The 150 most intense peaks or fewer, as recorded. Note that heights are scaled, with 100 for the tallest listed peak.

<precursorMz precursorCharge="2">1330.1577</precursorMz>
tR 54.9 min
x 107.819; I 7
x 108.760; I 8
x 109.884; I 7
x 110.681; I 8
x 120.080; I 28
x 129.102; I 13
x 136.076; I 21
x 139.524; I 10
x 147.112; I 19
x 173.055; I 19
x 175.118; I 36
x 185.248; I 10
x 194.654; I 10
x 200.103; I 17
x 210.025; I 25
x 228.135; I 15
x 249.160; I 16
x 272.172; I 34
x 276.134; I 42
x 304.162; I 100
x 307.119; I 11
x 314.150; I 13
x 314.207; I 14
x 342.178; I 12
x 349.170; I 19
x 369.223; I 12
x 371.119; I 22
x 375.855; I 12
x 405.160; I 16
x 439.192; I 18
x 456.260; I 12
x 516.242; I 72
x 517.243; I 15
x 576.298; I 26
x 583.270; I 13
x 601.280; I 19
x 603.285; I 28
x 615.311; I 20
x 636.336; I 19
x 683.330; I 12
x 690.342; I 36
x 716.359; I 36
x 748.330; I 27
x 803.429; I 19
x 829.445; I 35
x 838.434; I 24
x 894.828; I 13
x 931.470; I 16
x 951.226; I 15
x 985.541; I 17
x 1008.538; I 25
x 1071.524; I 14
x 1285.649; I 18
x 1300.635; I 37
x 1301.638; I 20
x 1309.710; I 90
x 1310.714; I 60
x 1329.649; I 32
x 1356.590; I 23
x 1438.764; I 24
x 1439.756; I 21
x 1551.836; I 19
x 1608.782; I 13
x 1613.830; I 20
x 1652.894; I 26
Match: AQAANFPFC[+57.0215]TIEPNLGVITVPDER (99%)
Formula: C118H183N31O37S | Theoretical neutral mass: 2658.3112 Da | Mass error: -3.9 ppm | Explained intensity: 51% | Cleavages seen: 14 of 23 | Protein match: Ribosome-binding ATPase YchF (ychF, A0A0H5BJ51) | Residues: 27-50 | Taxon: Prevotella intermedia | Measured neutral mass: 2658.301 Da
Matched peaks: 120.080 immonium F, 175.118 y1, 200.103 b2, 228.135 internal NL, 304.162 y2, 314.207 internal VIT, 342.178 b4, 405.160 internal PFC[+57.0215], 439.192 b5-NH3, 516.242 y4, 517.243 y4 M+1, 603.285 b6, 615.311 y5, 716.359 y6, 748.330 internal PFC[+57.0215]TIE, 829.445 y7, 985.541 y9, 1285.649 y23-H2O^2+, 1309.710 y12, 1310.714 y12 M+1, 1438.764 y13, 1439.756 y13 M+1, 1551.836 y14, 1652.894 y15

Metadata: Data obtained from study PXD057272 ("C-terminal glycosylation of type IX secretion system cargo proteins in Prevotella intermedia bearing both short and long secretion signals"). The sample was obtained from Prevotella intermedia ATCC 25611 = DSM 20706. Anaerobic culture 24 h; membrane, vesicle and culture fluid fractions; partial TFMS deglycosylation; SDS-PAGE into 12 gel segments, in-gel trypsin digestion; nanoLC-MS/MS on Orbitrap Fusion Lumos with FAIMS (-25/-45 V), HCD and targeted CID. Sample conditions: strain: ATCC 25611; medium: brain-heart infusion and tryptic soy broth with hemin, vitamin K and cysteine; time: 24 h growth. enzyme=trypsin. Data acquired on Orbitrap Fusion Lumos.